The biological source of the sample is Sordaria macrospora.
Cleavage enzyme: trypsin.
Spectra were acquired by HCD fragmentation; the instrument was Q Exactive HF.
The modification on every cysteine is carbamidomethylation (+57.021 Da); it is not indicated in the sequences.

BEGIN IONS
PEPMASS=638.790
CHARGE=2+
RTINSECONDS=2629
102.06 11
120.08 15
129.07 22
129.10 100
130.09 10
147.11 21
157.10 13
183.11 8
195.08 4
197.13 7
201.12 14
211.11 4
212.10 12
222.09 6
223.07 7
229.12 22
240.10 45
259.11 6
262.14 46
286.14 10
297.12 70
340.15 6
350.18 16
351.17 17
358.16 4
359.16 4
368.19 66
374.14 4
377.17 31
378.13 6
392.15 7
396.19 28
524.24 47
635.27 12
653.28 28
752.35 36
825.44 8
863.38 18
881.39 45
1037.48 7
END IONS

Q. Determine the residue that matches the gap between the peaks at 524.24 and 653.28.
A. A difference of 129.04 is observed; it matches glutamate (E), residue mass 129.04.

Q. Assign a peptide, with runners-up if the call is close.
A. [Gln->pyro-Glu]-QQGVEVEFDDK (confidence 99%)

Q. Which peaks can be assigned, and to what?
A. y1 at 147.11, y2 at 262.14, y3 at 377.17, y4 at 524.24, y5 at 653.28, y6 at 752.35, y7 at 881.39, y9 at 1037.48, b2 at 240.10, b3 at 297.12, b4 at 396.19, y1-H2O at 129.10, y1-NH3 at 130.09, y3-H2O at 359.16, y5-H2O at 635.27, y7-H2O at 863.38, b2-H2O at 222.09, b2-NH3 at 223.07, a2 at 212.10, a4 at 368.19, internal GV at 157.10, internal VE-CO at 201.12, internal VE-H2O at 211.11, internal VE at 229.12, internal GVE at 286.14, internal EVE-H2O at 340.15, internal EVE at 358.16, internal EFD-H2O at 374.14, internal FDD at 378.13, internal EFD at 392.15, E immonium at 102.06, F immonium at 120.08

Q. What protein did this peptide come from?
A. Ubiquitin-activating enzyme E1 1 (SMACR_01774, A0A8S9A3E3), residues 347 to 357.